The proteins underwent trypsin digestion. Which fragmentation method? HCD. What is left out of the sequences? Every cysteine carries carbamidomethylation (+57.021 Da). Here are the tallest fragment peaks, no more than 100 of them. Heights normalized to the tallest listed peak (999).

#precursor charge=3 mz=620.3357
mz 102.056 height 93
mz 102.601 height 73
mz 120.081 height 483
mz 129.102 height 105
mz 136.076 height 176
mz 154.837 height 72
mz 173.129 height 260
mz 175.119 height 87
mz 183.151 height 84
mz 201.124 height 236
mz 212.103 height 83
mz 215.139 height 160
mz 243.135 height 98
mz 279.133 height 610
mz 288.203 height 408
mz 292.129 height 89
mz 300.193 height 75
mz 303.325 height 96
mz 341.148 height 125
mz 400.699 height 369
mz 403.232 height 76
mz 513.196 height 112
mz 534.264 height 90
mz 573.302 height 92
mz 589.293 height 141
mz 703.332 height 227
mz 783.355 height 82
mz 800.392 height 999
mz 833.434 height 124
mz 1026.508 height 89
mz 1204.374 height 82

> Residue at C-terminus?
The residue is arginine (R).

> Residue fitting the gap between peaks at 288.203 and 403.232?
Here the gap is 115.029, a match for aspartate (D) with its residue mass of 115.027.

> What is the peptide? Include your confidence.
SLVQYIELLPNADDIR
Confidence: 99%

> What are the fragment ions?
102.056 E immonium | 136.076 Y immonium | 173.129 a2 | 175.119 y1 | 201.124 b2 | 212.103 int(PN) | 215.139 int(IE-CO) | 243.135 int(IE) | 288.203 y2 | 292.129 int(QY) | 300.193 b3 | 400.699 y7²⁺ | 403.232 y3 | 513.196 int(PNADD) | 573.302 b5-H2O | 589.293 y5 | 703.332 y6 | 783.355 y7-NH3 | 800.392 y7 | 833.434 b7